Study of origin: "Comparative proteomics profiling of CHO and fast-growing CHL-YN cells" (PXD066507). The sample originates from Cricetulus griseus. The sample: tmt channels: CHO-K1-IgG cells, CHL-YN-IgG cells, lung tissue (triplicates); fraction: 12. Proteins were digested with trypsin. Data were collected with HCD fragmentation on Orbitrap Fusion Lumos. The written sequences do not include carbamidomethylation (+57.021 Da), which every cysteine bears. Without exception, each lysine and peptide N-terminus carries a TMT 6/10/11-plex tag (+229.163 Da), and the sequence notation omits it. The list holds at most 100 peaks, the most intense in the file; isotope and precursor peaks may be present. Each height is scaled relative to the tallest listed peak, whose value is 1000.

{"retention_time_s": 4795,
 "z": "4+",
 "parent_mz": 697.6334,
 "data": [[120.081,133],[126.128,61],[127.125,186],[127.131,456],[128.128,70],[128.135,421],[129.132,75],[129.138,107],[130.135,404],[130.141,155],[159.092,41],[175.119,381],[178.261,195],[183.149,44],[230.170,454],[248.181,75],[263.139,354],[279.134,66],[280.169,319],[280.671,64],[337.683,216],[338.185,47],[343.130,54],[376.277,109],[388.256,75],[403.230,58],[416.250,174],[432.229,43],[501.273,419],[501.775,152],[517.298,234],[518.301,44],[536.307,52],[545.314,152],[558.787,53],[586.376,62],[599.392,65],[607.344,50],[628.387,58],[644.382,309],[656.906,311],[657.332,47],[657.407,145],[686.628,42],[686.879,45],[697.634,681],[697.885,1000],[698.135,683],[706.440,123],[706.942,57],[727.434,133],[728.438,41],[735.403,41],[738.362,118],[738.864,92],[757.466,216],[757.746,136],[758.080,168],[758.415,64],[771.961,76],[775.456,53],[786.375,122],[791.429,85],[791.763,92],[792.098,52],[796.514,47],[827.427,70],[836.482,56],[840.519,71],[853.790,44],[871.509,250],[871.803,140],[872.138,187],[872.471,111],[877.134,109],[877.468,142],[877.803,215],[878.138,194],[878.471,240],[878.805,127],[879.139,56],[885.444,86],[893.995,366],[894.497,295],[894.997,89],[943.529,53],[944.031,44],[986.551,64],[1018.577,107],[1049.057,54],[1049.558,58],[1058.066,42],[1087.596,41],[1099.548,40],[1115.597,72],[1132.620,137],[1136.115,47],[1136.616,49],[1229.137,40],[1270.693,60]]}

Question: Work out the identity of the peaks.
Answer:
126.128  reporter
127.125  reporter
127.131  reporter
128.128  reporter
128.135  reporter
129.132  reporter
129.138  reporter
130.135  reporter
130.141  reporter
159.092  immonium W
175.119  y(1)
230.170  intact tag
280.169  y(4) 2+
280.671  y(4) 2+ isotope
337.683  y(5) 2+
338.185  y(5) 2+ isotope
388.256  a(1)
403.230  y(3)
416.250  b(1)
501.273  y(8) 2+
501.775  y(8) 2+ isotope
517.298  b(2)
518.301  b(2) isotope
558.787  y(9) 2+
586.376  internal-IKD
599.392  b(6) 2+
656.906  b(7) 2+
657.332  y(5)-NH3
657.407  b(7) 2+ isotope
697.634  precursor 4+
697.885  precursor 4+ isotope
698.135  precursor 4+ 2nd isotope
706.440  b(8) 2+
706.942  b(8) 2+ isotope
727.434  b(4)
728.438  b(4) isotope
738.362  y(12) 2+
738.864  y(12) 2+ isotope
757.746  y(17) 3+
758.080  y(17) 3+ isotope
758.415  y(17) 3+ 2nd isotope
771.961  b(9) 2+
786.375  y(6)-NH3
791.429  y(18) 3+
791.763  y(18) 3+ isotope
792.098  y(18) 3+ 2nd isotope
796.514  internal-PIIKD
836.482  b(10) 2+
840.519  b(5)
871.803  b(18) 3+
872.138  b(18) 3+ isotope
872.471  b(18) 3+ 2nd isotope
885.444  y(7)-NH3
893.995  b(11) 2+
894.497  b(11) 2+ isotope
894.997  b(11) 2+ 2nd isotope
943.529  b(12) 2+
944.031  b(12) 2+ isotope
1087.596  y(16) 2+
1099.548  y(9)-NH3
1136.115  y(17) 2+
1136.616  y(17) 2+ isotope

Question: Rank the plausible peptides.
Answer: WTPIIKDVMEDVVEDRLDR
Match probability: 0.99